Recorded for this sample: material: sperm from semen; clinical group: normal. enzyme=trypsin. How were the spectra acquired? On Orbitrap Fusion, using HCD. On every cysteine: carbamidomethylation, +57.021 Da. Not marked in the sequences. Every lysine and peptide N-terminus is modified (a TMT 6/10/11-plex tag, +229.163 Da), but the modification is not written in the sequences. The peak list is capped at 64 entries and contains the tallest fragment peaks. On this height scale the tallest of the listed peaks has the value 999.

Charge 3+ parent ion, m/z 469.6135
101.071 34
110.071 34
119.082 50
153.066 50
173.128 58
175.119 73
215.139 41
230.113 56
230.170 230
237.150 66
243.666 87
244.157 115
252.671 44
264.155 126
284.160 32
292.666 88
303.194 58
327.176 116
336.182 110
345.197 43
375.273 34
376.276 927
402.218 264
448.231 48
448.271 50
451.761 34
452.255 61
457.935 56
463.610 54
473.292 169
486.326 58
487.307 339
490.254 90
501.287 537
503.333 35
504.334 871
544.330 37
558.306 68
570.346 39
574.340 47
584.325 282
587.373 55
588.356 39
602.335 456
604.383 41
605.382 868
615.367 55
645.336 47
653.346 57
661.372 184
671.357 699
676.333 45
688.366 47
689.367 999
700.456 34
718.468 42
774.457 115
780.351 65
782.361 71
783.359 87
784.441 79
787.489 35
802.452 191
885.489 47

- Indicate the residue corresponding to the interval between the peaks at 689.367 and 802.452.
  A gap of 113.085 fits leucine or isoleucine (L/I), residue mass 113.084.

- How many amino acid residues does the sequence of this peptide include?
  Residues: 9.

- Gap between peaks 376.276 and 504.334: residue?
  The peaks are 128.058 apart, matching glutamine (Q) with residue mass 128.059.

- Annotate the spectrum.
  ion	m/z
y1 +K	376.28
y2 +Q	504.33
y2++	252.67
y3 +T	605.38
y3++	303.19
y4 +I	718.47
b4	574.34
b5 +D	689.37
b6 +I	802.45
y2-H2O	486.33
y2-NH3	487.31
y2-NH3++	244.16
y3-H2O	587.37
y3-NH3	588.36
y4-H2O	700.46
b5-H2O	671.36
b6-H2O	784.44
b7-H2O	885.49
a5	661.37
a6	774.46
parent-H2O+++	463.61
int. IT	215.14
int. TQ	230.11
Imm-Q	101.07
cleaved tag	230.17

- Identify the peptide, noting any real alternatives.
  1) SSGLDITQK - 0.99

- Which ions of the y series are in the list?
  y1, y2, y3 and y4.

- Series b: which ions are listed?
  b4, b5 and b6.

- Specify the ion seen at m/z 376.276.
  You are looking at y1 at m/z 376.276, which corresponds to the last residue (K), charge 1+.